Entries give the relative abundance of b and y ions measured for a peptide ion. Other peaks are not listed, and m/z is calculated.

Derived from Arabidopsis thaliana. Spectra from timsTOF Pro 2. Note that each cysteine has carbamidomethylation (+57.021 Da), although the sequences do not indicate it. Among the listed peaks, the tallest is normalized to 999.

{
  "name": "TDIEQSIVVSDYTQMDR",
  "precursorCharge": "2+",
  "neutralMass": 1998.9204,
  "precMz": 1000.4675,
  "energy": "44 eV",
  "m_z": [330.1660,549.2449,587.2672,674.2991,787.3832,813.3560,886.4517,928.3829,985.5201,1015.4149,1114.4834,1213.5518,1326.6359],
  "i": [879,570,746,859,647,563,999,436,289,556,415,676,289],
  "annotation": ["b3","y4","b5","b6","b7","y6","b8","y7","b9","y8","y9","y10","y11"]
}

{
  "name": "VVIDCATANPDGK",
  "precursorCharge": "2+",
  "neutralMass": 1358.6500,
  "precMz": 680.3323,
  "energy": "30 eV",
  "m_z": [416.2140,601.2940,702.3417,759.3705,773.3788,830.4077,933.4095,944.4506,1048.4364,1161.5205,1260.5889],
  "i": [999,341,476,338,505,284,178,391,249,238,178],
  "annotation": ["y4","y6","y7","b7","y8","b8","y9","b9","y10","y11","y12"]
}

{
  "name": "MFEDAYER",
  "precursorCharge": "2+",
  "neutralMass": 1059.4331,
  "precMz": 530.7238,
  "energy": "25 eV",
  "m_z": [279.1162,304.1616,408.1588,467.2249,523.1857,538.2620,594.2228,653.2889,757.2861,782.3315,929.4000],
  "i": [163,116,191,194,137,237,165,239,119,999,278],
  "annotation": ["b2","y2","b3","y3","b4","y4","b5","y5","b6","y6","y7"]
}

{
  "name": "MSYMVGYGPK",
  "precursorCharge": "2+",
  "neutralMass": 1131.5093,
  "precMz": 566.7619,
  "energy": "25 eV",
  "m_z": [301.1870,382.1431,521.2719,620.3402,751.3807,914.4440,1001.4761],
  "i": [999,775,890,644,550,615,413],
  "annotation": ["y3","b3","y5","y6","y7","y8","y9"]
}

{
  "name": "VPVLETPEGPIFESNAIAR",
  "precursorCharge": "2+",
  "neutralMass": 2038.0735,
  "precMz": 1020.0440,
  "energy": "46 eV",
  "m_z": [409.2809,430.2773,538.3235,639.3712,907.4632,922.4880,1020.5472,1174.6215,1400.7168,1501.7645],
  "i": [477,679,730,477,460,270,999,488,314,662],
  "annotation": ["b4","y4","b5","b6","y8","b9","y9","y11","y13","y14"]
}

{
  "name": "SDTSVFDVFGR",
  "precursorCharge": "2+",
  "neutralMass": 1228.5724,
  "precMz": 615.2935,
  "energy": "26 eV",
  "m_z": [391.1460,478.2773,593.3042,740.3726,926.4730,1027.5208],
  "i": [408,391,400,999,209,182],
  "annotation": ["b4","y4","y5","y6","y8","y9"]
}